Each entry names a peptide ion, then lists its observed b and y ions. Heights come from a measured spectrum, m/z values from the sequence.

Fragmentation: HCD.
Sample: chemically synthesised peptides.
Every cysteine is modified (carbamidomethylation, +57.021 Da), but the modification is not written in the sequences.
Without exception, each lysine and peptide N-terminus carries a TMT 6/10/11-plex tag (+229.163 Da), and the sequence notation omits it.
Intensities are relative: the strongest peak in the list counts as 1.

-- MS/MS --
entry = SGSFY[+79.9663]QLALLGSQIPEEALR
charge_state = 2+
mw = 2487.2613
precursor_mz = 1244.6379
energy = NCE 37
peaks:
175.119 0.41 "y1+"
288.203 0.07 "y2+"
317.202 0.27 "b1+"
359.240 0.36 "y3+"
374.224 0.26 "b2+"
461.256 0.35 "b3+"
488.283 0.30 "y4+"
608.324 0.33 "b4+"
617.325 0.04 "y5+"
714.378 1.00 "y6+"
827.462 0.19 "y7+"
851.354 0.21 "b5+"
955.521 0.10 "y8+"
979.412 0.42 "b6+"
1042.553 0.16 "y9+"
1092.496 0.40 "b7+"
1099.574 0.65 "y10+"
1163.534 0.49 "b8+"
1212.658 0.44 "y11+"
1276.618 0.31 "b9+"
1325.742 0.33 "y12+"
1389.702 0.15 "b10+"
1396.779 0.39 "y13+"
1446.723 0.06 "b11+"
1509.864 0.18 "y14+"
1637.922 0.10 "y15+"
1661.814 0.03 "b13+"
1774.898 0.04 "b14+"
1880.952 0.03 "y16+"

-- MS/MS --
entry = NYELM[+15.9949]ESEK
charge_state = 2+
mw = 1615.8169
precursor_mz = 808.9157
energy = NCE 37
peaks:
344.213 0.70 "b1+"
376.276 0.54 "y1+"
505.318 0.21 "y2+"
507.276 0.37 "b2+"
592.350 0.49 "y3+"
636.319 1.00 "b3+"
637.313 0.18 "y8++"
721.393 0.54 "y4+"
749.403 0.48 "b4+"
868.428 0.04 "y5+"
896.439 0.04 "b5+"
981.512 0.04 "y6+"
1025.481 0.03 "b6+"
1110.555 0.03 "y7+"
1112.513 0.02 "b7+"
1241.556 0.02 "b8+"
1273.618 0.02 "y8+"

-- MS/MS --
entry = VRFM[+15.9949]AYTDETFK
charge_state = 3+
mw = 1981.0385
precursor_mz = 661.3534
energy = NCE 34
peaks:
243.174 0.13 "b2++"
262.176 0.11 "y2++"
312.700 0.06 "y3++"
316.708 0.06 "b3++"
329.239 0.06 "b1+"
376.276 0.95 "y1+"
390.225 0.05 "b4++"
425.744 0.10 "b5++"
485.340 0.05 "b2+"
507.276 0.22 "b6++"
523.344 1.00 "y2+"
557.799 0.10 "b7++"
615.313 0.67 "b8++"
624.392 0.83 "y3+"
679.834 0.25 "b9++"
730.358 0.11 "b10++"
753.434 0.70 "y4+"
803.892 0.03 "b11++"
850.481 0.05 "b5+"
868.461 0.38 "y5+"
969.509 0.24 "y6+"
1132.572 0.05 "y7+"
1203.609 0.03 "y8+"

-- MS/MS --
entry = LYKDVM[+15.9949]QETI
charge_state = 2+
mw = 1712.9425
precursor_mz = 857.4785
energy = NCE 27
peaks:
132.102 0.02 "y1+"
233.150 0.03 "y2+"
343.254 0.14 "b1+"
362.192 0.01 "y3+"
506.318 0.05 "b2+"
539.339 0.11 "b5++"
612.857 0.10 "b6++"
637.286 0.03 "y5+"
676.886 0.25 "b7++"
736.355 0.04 "y6+"
741.407 1.00 "b8++"
791.931 0.83 "b9++"
863.576 0.06 "b3+"
978.602 0.17 "b4+"
1077.671 0.06 "b5+"
1224.706 0.03 "b6+"
1371.703 0.06 "y9+"

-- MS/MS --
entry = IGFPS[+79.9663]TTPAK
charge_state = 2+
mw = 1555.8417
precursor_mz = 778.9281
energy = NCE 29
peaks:
343.254 0.45 "b1+"
376.276 0.38 "y1+"
400.276 0.35 "b2+"
447.313 0.03 "y2+"
544.366 0.64 "y3+"
547.344 1.00 "b3+"
645.413 0.13 "y4+"
746.461 0.48 "y5+"
1010.512 0.07 "y7+"

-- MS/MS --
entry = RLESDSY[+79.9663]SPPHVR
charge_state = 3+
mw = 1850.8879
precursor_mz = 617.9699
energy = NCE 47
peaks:
175.119 0.89 "y1+"
193.639 0.22 "b1++"
254.653 0.14 "y4++"
274.187 0.27 "y2+"
303.180 0.12 "y5++"
314.703 0.18 "b3++"
386.271 0.12 "b1+"
411.246 0.25 "y3+"
415.732 1.00 "b5++"
459.248 0.36 "b6++"
508.299 0.69 "y4+"
580.763 0.16 "b7++"
605.352 0.58 "y5+"
624.279 0.32 "b8++"
692.384 0.23 "y6+"
830.457 0.21 "b5+"

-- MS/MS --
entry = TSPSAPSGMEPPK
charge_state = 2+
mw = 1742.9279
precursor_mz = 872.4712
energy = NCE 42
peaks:
331.218 0.46 "b1+"
376.276 1.00 "y1+"
418.250 0.48 "b2+"
473.328 0.61 "y2+"
515.303 0.02 "b3+"
570.381 1.00 "y3+"
602.335 0.33 "b4+"
673.372 0.31 "b5+"
699.424 0.05 "y4+"
830.464 0.02 "y5+"
857.457 0.03 "b7+"
887.486 0.03 "y6+"
914.478 0.10 "b8+"
974.518 0.01 "y7+"
1045.519 0.05 "b9+"
1071.571 0.05 "y8+"
1174.561 0.05 "b10+"

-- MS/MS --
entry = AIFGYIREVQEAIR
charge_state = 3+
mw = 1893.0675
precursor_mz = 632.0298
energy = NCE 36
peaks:
175.119 0.85 "y1+"
288.203 0.04 "y2+"
301.207 0.21 "b1+"
359.240 0.37 "y3+"
414.291 0.21 "b2+"
488.283 0.14 "y4+"
500.780 0.04 "y8++"
525.819 0.18 "b7++"
557.322 0.04 "y9++"
561.360 0.14 "b3+"
590.340 0.11 "b8++"
616.341 0.26 "y5+"
618.381 0.55 "b4+"
638.854 0.01 "y10++"
639.874 0.19 "b9++"
667.365 0.08 "y11++"
703.903 0.33 "b10++"
715.410 0.26 "y6+"
740.899 0.18 "y12++"
768.425 1.00 "b11++"
781.445 0.60 "b5+"
797.441 0.22 "y13++"
803.943 0.95 "b12++"
844.452 0.42 "y7+"
860.485 0.29 "b13++"
894.529 0.14 "b6+"
1535.842 0.03 "b11+"
1606.879 0.03 "b12+"

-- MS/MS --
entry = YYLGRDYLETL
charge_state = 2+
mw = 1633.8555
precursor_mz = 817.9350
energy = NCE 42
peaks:
132.102 0.25 "y1+"
233.150 0.35 "y2+"
393.234 0.99 "b1+"
441.755 0.21 "b5++"
475.276 0.03 "y4+"
499.269 1.00 "b6++"
556.297 0.91 "b2+"
580.801 0.16 "b7++"
637.343 0.13 "b8++"
669.381 0.68 "b3+"
701.864 0.19 "b9++"
726.402 0.38 "b4+"
882.503 0.03 "b5+"
909.468 0.05 "y7+"
966.489 0.16 "y8+"
997.530 0.05 "b6+"
1079.573 0.09 "y9+"
1160.594 0.03 "b7+"
1242.636 0.16 "y10+"
1402.720 0.03 "b9+"

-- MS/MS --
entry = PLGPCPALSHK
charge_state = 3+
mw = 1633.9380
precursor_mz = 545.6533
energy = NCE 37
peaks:
257.171 0.47 "y2++"
300.687 0.29 "y3++"
357.229 0.12 "y4++"
376.276 0.81 "y1+"
392.748 0.04 "y5++"
440.307 0.29 "b2+"
441.274 0.17 "y6++"
497.328 1.00 "b3+"
513.335 0.58 "y2+"
521.289 0.01 "y7++"
569.816 0.01 "y8++"
594.381 0.04 "b4+"
598.326 0.06 "y9++"
600.367 0.88 "y3+"
713.451 0.30 "y4+"
754.412 0.75 "b5+"
784.488 0.10 "y5+"
851.465 0.01 "b6+"
881.541 0.17 "y6+"
922.502 0.27 "b7+"
1035.586 0.05 "b8+"
1041.571 0.01 "y7+"
1122.618 0.04 "b9+"

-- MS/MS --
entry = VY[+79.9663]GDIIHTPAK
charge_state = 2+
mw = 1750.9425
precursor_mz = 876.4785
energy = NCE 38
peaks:
329.239 0.17 "b1+"
376.276 0.31 "y1+"
447.313 0.07 "y2+"
544.366 1.00 "y3+"
554.276 0.03 "b7++"
572.268 0.05 "b2+"
604.799 0.02 "b8++"
629.290 0.03 "b3+"
645.413 0.33 "y4+"
712.363 0.01 "y10++"
744.317 0.54 "b4+"
782.472 0.19 "y5+"
857.401 0.23 "b5+"
895.556 0.07 "y6+"
970.485 0.25 "b6+"
1008.640 0.04 "y7+"
1107.544 0.13 "b7+"
1208.591 0.02 "b8+"
1376.681 0.01 "b10+"

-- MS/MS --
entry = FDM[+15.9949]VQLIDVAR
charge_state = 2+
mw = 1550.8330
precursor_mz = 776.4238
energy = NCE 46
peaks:
175.119 0.97 "y1+"
246.156 0.16 "y2+"
345.224 1.00 "y3+"
377.239 0.22 "b1+"
460.251 0.09 "y4+"
492.266 0.93 "b2+"
573.336 0.05 "y5+"
639.301 0.15 "b3+"
686.420 0.05 "y6+"
738.369 0.05 "b4+"
814.478 0.03 "y7+"
866.428 0.06 "b5+"
913.547 0.09 "y8+"
979.512 0.02 "b6+"

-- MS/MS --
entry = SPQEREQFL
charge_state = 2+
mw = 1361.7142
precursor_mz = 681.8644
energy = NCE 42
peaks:
132.102 0.12 "y1+"
279.170 0.16 "y2+"
317.202 1.00 "b1+"
414.232 0.19 "b5++"
478.754 0.10 "b6++"
542.314 0.66 "b3+"
542.783 0.16 "b7++"
616.317 0.06 "b8++"
671.356 0.42 "b4+"
692.373 0.28 "y5+"
821.415 0.08 "y6+"
949.474 0.06 "y7+"
956.500 0.05 "b6+"
1046.526 0.67 "y8+"

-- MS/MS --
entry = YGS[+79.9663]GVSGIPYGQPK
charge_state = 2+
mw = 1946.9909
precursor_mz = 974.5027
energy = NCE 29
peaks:
376.276 0.35 "y1+"
393.234 0.10 "b1+"
450.255 0.08 "b2+"
473.328 1.00 "y2+"
601.387 0.04 "y3+"
658.409 0.14 "y4+"
773.343 0.09 "b5+"
918.525 0.96 "y6+"
1030.481 0.26 "b8+"
1088.630 0.09 "y8+"
1175.662 0.13 "y9+"
1331.752 0.12 "y11+"